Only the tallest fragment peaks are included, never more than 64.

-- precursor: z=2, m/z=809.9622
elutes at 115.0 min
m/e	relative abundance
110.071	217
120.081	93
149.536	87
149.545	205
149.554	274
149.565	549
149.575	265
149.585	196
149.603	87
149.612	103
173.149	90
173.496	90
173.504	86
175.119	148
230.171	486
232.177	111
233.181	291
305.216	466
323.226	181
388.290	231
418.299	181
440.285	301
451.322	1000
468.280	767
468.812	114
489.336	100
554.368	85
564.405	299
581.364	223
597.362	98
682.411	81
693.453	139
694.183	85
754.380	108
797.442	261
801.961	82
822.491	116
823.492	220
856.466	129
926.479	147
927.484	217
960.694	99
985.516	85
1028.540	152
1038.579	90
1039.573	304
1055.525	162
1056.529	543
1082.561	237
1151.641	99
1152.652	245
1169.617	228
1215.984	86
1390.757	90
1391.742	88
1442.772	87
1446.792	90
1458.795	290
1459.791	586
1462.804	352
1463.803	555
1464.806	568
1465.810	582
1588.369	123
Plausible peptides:
1. (+304.21)-LYTDELEK(+304.21), 0.45
2. (+304.21)-LYTDLEEK(+304.21), 0.30
Peaks accounted for, taking the likeliest candidate: 451.322: y1, 305.216: intact tag, 1039.573: b6, 797.442: b4, 581.364: b2, 418.299: b1, 926.479: b5, 693.453: y3, 822.491: y4, 1038.579: y6, 682.411: b3

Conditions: The origin of the sample is Mus musculus. Digested with trypsin. Spectra were acquired by HCD fragmentation; the instrument was Orbitrap Fusion.